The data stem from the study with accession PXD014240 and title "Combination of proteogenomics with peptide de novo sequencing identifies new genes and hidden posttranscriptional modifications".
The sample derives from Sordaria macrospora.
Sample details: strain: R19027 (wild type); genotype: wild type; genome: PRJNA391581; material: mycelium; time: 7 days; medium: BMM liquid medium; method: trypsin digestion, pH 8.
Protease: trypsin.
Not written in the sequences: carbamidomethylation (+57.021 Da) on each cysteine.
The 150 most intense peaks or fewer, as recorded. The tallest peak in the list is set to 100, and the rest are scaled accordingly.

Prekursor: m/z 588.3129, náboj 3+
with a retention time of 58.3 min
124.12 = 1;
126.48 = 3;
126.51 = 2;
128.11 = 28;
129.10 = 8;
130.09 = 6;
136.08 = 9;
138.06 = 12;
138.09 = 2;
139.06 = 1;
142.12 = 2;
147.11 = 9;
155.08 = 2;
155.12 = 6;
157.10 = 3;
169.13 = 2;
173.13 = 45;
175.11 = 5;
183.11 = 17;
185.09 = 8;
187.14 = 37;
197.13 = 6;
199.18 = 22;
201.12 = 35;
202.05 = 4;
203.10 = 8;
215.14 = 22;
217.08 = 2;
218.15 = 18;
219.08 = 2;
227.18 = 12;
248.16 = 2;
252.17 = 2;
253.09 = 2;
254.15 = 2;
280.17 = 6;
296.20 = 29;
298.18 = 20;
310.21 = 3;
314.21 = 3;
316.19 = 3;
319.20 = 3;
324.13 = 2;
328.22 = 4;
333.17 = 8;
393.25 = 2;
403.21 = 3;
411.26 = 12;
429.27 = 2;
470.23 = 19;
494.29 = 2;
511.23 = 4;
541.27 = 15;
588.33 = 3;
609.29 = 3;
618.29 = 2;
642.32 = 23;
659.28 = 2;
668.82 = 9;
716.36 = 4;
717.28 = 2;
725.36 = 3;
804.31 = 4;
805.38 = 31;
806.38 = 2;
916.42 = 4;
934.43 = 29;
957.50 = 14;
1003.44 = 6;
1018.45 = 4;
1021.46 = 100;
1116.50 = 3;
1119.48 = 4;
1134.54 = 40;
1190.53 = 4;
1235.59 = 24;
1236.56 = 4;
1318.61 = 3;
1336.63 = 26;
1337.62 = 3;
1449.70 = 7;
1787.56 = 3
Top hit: VTILTTLSEYTAHDAK (99%)
Modifications: none
Elemental formula: C78H127N19O27
Mass error: +1.1 ppm
Matched intensity: 82%
Bonds covered: 14 of 15
Protein: AP complex subunit beta (SMACR_06034, A0A8S8ZAG0)
Organism: Sordaria macrospora
Measured neutral mass: 1761.917 Da
Interpreted peaks:
129.10  y(1)-H2O+
130.09  y(1)-NH3+
136.08  Y immonium
147.11  y(1)+
173.13  a(2)+
175.11  internal TT-CO
183.11  b(2)-H2O+
185.09  internal TT-H2O
187.14  internal TI-CO
197.13  internal TI-H2O
199.18  internal IL-CO
201.12  b(2)+
203.10  internal TT
215.14  internal TI
217.08  internal SE
218.15  y(2)+
227.18  internal IL
253.09  internal HD
296.20  b(3)-H2O+
298.18  internal LTT-H2O
310.21  internal TIL-H2O
314.21  b(3)+
316.19  internal LTT
324.13  internal AHD
328.22  internal TIL
333.17  y(3)+
429.27  internal TILT
470.23  y(4)+
511.23  y(9)++
541.27  y(5)+
609.29  y(11)-H2O++
618.29  y(11)++
642.32  y(6)+
668.82  y(12)++
716.36  y(13)-H2O++
725.36  y(13)++
805.38  y(7)+
916.42  y(8)-H2O+
934.43  y(8)+
1003.44  y(9)-H2O+
1021.46  y(9)+
1134.54  y(10)+
1235.59  y(11)+
1318.61  y(12)-H2O+
1336.63  y(12)+
1449.70  y(13)+